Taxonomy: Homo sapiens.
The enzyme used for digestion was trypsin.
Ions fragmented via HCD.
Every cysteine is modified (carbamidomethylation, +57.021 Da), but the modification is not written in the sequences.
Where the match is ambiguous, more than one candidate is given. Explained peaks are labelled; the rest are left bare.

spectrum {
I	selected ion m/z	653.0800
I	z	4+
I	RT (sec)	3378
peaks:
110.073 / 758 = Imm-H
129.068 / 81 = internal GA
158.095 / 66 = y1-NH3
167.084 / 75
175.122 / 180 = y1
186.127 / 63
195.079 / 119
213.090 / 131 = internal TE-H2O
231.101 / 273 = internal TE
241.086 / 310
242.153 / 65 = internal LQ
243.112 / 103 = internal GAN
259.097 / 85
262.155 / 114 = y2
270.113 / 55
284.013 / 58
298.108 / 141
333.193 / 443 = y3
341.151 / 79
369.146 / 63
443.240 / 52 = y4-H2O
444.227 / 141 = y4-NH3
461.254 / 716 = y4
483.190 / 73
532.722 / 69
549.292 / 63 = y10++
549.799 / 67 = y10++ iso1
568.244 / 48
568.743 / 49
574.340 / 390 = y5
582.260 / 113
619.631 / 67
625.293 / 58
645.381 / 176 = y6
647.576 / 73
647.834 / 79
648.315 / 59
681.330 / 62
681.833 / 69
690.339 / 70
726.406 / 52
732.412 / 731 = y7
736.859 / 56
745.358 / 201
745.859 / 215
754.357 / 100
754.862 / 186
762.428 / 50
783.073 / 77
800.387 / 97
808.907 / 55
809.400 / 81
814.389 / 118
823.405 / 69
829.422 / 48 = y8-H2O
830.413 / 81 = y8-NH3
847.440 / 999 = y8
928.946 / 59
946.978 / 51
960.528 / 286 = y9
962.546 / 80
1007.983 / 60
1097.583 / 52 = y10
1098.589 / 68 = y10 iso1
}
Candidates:
* (carb)-EEGANVLTTEALLQHLDSALQASR [fairly confident]
Modified residues: carbamylation on the N-terminus | Mass error: -7.0 ppm | Explained intensity: 63% | Backbone bonds with an ion: 10 of 23 | Source protein: Protein patched homolog 1 (PTCH1, Q13635) | Stretches of unproven order: E1-Q14